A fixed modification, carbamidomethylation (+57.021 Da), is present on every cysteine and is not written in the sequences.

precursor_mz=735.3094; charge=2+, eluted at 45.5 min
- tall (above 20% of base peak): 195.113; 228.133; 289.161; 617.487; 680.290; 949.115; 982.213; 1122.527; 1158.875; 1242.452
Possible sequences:
1. VQM(ox)DNWFDENR (confidence 90%)
Modifications: oxidation on M3 | Calculated monoisotopic mass: 1468.6041 Da | Mass error: +0.1 ppm | Intensity explained: 27% | Bond coverage: 3 of 10 | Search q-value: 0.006 | Precursor neutral mass: 1468.604 Da | Residues whose order the peaks leave open: V1-Q2, M3-W6, F7-E9, N10-R11
Peak assignments:
289.161 y2
680.290 y5
228.133 b2

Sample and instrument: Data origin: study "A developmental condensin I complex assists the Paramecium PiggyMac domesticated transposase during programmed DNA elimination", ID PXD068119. Organism of origin: Paramecium tetraurelia. Enzyme used for proteolysis: trypsin. Measurements were performed with timsTOF Pro 2 as the instrument.